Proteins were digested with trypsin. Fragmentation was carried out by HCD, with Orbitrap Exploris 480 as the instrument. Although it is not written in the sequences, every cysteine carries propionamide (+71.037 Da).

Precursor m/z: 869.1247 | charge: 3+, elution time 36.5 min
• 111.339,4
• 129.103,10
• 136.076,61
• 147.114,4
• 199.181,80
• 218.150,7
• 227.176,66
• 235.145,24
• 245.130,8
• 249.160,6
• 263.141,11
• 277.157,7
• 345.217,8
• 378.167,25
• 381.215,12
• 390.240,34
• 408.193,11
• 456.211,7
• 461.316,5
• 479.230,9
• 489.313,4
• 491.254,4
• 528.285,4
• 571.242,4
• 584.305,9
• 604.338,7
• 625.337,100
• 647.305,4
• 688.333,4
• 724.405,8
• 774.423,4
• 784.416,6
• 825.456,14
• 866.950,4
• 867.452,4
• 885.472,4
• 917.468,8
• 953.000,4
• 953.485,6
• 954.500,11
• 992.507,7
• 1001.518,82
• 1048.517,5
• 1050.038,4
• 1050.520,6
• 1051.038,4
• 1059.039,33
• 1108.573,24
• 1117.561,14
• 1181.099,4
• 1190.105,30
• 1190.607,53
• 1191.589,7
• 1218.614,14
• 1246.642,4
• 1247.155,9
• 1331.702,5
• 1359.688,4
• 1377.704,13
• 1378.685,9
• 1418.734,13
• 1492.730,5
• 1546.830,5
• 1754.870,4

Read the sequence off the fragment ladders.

The precursor's neutral mass is 2604.352 Da, given m/z 869.1247 and charge 3+.

y ions, from the C-terminus, starting at water plus a proton (19.018):
y1 147.114: +128.096 = K
y2 218.150: +71.036 = A
y3 381.215: +163.065 = Y
y4 528.285: +147.070 = F
y5 625.337: +97.052 = P
y6 724.405: +99.068 = V
y7 825.456: +101.051 = T
y8 954.500: +129.044 = E
y9 1117.561: +163.061 = Y
y10 1218.614: +101.053 = T
y11 1331.702: +113.088 = L/I
y12 1418.734: +87.032 = S
y13 1546.830: +128.096 = K
From the final y ion to the full peptide (MH+): 1058.53 = an open gap

The b ions, taken from the N-terminus, build up from a proton (1.007):
b2 227.176: +226.169 = maybe L/I + L/I
b3 390.240: +163.064 = Y
b4 489.313: +99.073 = V
b5 604.338: +115.025 = D

Joining the ladders at b 604.338 and y 1546.830: 455.20 = an open gap

These singly charged ions give only part of the sequence: [226.169 Da]YVD[455.20 Da]KSLTYETVPFYAK. I and L are not distinguished.

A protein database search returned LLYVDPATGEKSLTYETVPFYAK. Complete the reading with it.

226.169 = LL (calculated 226.168)
455.20 = PATGE (calculated 455.202)
The whole peptide comes to 2604.336 Da, against 2604.352 measured.

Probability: 99%
What each peak is: 147.114 = y1 | 218.150 = y2 | 381.215 = y3 | 528.285 = y4 | 625.337 = y5 | 724.405 = y6 | 825.456 = y7 | 954.500 = y8 | 1117.561 = y9 | 1218.614 = y10 | 1331.702 = y11 | 1418.734 = y12 | 1546.830 = y13 | 866.950 = y15^2 | 917.468 = y16^2 | 953.000 = y17^2 | 1001.518 = y18^2 | 1059.039 = y19^2 | 1108.573 = y20^2 | 1190.105 = y21^2 | 1246.642 = y22^2 | 227.176 = b2 | 390.240 = b3 | 489.313 = b4 | 604.338 = b5 | 129.103 = y1-H2O | 992.507 = y18-H2O^2 | 1050.038 = y19-H2O^2 | 1050.520 = y19-NH3^2 | 1181.099 = y21-H2O^2 | 199.181 = a2 | 461.316 = a4 | 235.145 = internal YV-CO | 245.130 = internal PF | 249.160 = internal LY-CO | 263.141 = internal YV | 277.157 = internal LY | 378.167 = internal YVD | 408.193 = internal PFY | 456.211 = internal PATGE | 479.230 = internal PFYA | 491.254 = internal LYVD | 584.305 = internal PATGEK | 136.076 = immonium Y | 867.452 = y15^2 isotope | 1190.607 = y21^2 isotope